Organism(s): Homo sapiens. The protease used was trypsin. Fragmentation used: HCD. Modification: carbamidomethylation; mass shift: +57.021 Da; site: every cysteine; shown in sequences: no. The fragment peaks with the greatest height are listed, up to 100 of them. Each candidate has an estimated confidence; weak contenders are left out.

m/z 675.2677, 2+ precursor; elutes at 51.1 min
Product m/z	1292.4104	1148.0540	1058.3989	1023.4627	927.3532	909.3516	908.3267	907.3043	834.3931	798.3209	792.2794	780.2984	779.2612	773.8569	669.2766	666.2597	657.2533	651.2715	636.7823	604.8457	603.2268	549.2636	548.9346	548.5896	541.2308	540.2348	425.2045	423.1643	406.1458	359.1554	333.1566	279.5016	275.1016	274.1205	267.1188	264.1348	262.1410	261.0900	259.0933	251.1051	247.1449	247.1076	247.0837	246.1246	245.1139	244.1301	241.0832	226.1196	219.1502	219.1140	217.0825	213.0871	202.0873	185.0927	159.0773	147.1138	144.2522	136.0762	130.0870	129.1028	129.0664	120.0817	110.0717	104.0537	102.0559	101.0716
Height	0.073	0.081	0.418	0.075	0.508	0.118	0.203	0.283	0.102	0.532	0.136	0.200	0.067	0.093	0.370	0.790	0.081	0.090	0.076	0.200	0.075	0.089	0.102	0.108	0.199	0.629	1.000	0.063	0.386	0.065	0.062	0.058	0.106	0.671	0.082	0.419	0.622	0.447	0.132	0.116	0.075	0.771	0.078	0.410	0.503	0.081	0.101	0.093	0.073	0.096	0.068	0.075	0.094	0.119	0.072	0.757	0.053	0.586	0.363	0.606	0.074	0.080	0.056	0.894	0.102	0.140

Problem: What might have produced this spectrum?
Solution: QYMEEEN(+0.98)YDK
ID confidence: secure

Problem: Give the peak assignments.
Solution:
101.0716: a1
102.0559: Imm-E
104.0537: Imm-M
129.1028: y1-H2O
130.0870: y1-NH3
136.0762: Imm-Y
147.1138: y1
241.0832: int EE-H2O
244.1301: y2-H2O
245.1139: y2-NH3
259.0933: int EE
261.0900: int ME
262.1410: y2
264.1348: a2
274.1205: b2-H2O
275.1016: b2-NH3
406.1458: b3-NH3
425.2045: y3
540.2348: y4
651.2715: y5-H2O
666.2597: precursor-H2O^2+
669.2766: y5
780.2984: y6-H2O
792.2794: b6-H2O
798.3209: y6
909.3516: y7-H2O
927.3532: y7
1058.3989: y8

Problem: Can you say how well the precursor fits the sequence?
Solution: The m/z should be 675.2637 in theory, so the error is +5.9 ppm.

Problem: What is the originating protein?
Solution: Mitochondrial import receptor subunit TOM70 (TOMM70, O94826), residues 303 to 312.

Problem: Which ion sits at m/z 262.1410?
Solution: It is y2 at m/z 262.1410: the last 2 residues (DK), charge 1+.